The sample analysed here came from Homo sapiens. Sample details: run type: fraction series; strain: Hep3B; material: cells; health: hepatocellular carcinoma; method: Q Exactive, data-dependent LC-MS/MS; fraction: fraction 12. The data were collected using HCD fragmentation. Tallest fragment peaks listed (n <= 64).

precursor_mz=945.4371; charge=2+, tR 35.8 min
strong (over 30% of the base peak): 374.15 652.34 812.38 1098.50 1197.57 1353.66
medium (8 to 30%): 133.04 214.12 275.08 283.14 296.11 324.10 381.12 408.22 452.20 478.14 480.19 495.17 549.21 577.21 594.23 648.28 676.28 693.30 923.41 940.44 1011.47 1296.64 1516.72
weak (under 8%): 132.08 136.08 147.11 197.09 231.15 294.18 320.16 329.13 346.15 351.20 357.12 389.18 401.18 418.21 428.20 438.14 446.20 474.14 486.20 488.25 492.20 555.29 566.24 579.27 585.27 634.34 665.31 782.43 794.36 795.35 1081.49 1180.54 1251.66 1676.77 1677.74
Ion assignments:
  1098.50 y10
  1197.57 y11
  652.34 y6
  1353.66 y13
  374.15 b3
  812.38 y7
  1011.47 y9
  381.12 internal C(+57.02)YG
  1516.72 y14
  408.22 y4
  214.12 b2
  577.21 b5-NH3
  133.04 immonium C(cam)
  594.23 b5
  1296.64 y12
  940.44 y8
  296.11 internal C(+57.02)Y-CO
  480.19 internal C(+57.02)YGV
  275.08 internal NC(+57.02)
  495.17 internal NC(+57.02)YG
  693.30 b6
  923.41 y8-NH3
  676.28 b6-NH3
  324.10 internal C(+57.02)Y
  438.14 internal NC(+57.02)Y
  566.24 a5
  795.35 y7-NH3
  320.16 internal YGV
  346.15 a3
  136.08 immonium Y
  1676.77 y15
  351.20 y3
  357.12 b3-NH3
  555.29 y5
  197.09 b2-NH3
  294.18 y2
  1180.54 y11-NH3
  147.11 y1
Interpretation: VNC(+57.02)YGVVSAQC(+57.02)PFGGFK (99%)
Elemental formula: C84H124N22O24S2
Calculated mass: 1888.8600 Da
Protein's organism: Homo sapiens